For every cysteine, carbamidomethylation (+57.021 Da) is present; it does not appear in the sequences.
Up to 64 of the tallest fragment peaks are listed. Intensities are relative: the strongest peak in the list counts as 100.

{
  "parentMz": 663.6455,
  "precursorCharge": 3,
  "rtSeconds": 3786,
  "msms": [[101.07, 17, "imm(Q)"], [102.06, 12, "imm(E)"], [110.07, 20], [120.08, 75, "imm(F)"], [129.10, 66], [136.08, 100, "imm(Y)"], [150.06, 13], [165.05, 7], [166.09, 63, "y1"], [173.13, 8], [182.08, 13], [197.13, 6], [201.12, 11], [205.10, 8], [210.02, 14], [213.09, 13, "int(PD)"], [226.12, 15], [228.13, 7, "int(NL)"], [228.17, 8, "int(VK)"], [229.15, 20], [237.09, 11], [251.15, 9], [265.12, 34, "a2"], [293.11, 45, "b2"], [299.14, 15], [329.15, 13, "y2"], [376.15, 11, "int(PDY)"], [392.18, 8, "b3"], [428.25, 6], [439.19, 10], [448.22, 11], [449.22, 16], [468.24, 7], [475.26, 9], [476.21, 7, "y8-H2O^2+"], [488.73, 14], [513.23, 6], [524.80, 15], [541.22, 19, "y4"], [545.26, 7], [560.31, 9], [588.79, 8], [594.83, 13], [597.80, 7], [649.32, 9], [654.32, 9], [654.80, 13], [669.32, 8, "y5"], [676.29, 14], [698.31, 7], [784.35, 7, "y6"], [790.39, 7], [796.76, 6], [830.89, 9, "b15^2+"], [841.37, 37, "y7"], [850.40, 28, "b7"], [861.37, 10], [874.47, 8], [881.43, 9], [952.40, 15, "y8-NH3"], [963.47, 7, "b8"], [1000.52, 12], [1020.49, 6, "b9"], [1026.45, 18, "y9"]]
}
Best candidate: YEVKSENLGQGDKPDYF, probability 99%
Modified residues: none | Monoisotopic mass: 1987.9163 Da | Share of listed intensity explained: 54% | Bonds covered: 11 of 16 | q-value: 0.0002 | Protein match: Replication protein A 70 kDa DNA-binding subunit (RPA1, P27694)

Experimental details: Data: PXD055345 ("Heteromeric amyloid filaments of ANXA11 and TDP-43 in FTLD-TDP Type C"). The sample is from Homo sapiens. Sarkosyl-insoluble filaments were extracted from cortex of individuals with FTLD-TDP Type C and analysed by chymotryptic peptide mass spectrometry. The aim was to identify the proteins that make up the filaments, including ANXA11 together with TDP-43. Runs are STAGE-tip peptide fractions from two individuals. Recorded for this sample: material: prefrontal cortex, sarkosyl-insoluble filament extract; clinical group: FTLD-TDP type C; extract: sarkosyl-insoluble, chymotrypsin digest; fraction: 2. Digestion: chymotrypsin. Acquisition: HCD on Q Exactive Plus.